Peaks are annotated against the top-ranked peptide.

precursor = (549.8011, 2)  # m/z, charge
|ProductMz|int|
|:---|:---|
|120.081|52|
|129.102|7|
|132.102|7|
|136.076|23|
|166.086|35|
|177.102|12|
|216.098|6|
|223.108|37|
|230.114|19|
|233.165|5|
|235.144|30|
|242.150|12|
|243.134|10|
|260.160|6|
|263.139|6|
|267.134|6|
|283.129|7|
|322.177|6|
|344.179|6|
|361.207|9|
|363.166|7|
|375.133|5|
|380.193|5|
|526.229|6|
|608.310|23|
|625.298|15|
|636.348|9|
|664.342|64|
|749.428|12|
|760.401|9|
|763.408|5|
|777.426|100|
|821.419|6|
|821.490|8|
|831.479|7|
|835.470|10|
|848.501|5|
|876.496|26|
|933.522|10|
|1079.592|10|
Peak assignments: y1 at 166.086 | y2 at 223.108 | y3 at 322.177 | b3 at 380.193 | b6 at 664.342 | b7 at 777.426 | b8 at 876.496 | b9 at 933.522 | b7-NH3 at 760.401 | a6 at 636.348 | a7 at 749.428 | a8 at 848.501 | EI internal at 243.134 | imm. F at 120.081
Assignment: HEINGLLVGF
Estimated confidence: confident
Calculated mass: 1097.5869 Da
Share of listed intensity explained: 59%
Species: Homo sapiens
Observed mass: 1097.588 Da
Order taken from the database: H1-I3, N4-L6

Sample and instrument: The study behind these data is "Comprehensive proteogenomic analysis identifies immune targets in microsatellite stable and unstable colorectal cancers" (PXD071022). This one is from Homo sapiens. The sample: material: primary tumor tissue (sigmoid colon); clinical group: colon adenocarcinoma; extract: HLA class I peptides (W6/32 immunoprecipitation). The samples were not digested with a protease. Analysis was carried out on Orbitrap Ascend.